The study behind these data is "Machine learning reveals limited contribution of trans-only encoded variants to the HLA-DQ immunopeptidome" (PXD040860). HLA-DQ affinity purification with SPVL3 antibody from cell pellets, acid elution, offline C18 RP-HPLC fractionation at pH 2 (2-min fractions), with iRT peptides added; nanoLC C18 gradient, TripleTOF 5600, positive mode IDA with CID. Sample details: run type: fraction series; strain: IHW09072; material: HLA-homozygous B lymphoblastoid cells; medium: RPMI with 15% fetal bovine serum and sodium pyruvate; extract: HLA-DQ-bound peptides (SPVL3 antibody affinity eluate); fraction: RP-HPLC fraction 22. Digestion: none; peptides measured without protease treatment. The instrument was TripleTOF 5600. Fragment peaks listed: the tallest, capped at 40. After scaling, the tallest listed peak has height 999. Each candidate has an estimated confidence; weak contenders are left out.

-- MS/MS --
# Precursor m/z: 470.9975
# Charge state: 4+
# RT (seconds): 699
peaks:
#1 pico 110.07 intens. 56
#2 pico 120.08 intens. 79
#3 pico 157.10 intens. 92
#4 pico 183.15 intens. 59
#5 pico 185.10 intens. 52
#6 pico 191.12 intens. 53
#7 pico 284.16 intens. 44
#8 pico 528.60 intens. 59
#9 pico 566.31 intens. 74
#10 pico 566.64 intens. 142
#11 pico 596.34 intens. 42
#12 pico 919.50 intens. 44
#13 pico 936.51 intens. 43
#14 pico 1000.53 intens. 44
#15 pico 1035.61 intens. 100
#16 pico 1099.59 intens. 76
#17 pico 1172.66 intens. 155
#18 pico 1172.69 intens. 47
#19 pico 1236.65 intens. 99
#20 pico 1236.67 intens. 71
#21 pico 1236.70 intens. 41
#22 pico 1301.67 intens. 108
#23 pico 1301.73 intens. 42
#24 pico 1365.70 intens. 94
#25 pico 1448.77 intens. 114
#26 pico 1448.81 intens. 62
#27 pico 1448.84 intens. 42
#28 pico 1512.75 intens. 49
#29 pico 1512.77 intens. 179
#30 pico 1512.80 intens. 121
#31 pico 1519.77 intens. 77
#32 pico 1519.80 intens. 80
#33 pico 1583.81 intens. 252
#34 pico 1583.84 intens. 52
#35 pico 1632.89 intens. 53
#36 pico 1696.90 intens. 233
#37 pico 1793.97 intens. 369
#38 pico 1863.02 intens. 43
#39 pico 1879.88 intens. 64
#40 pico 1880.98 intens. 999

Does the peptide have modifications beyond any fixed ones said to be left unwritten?
Yes. To report: oxidation on M9.

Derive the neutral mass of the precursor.
The m/z less the proton mass (1.00728), all multiplied by 4, is 1879.961 Da.

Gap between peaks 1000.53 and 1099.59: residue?
For a gap of 99.06, the match is valine (V), with residue mass 99.07.

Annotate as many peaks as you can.
110.07: imm(H)
120.08: imm(F)
157.10: a2
185.10: b2
284.16: y3
528.60: y14^3+
566.31: y15^3+
596.34: y6
1000.53: y9
1099.59: y10
1172.66: y11-CH4SO
1236.67: y11
1365.70: y12
1448.77: y13-CH4SO
1512.77: y13
1519.80: y14-CH4SO
1583.81: y14
1632.89: y15-CH4SO
1696.90: y15
1793.97: y16
1880.98: precursor

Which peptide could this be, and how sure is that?
SPLAFEHVM[Oxidation]TRGVRPPA
Match confidence: 99%
Lower-ranked matches: none

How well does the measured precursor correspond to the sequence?
We calculate m/z 471.0004, so the error is -6.3 ppm.

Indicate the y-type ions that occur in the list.
y3, y6, y9, y10, y11, y12, y13, y14, y15 and y16.

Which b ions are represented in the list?
b2.

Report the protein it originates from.
Sortilin-related receptor (SORL1, Q92673), residues 1829 to 1845.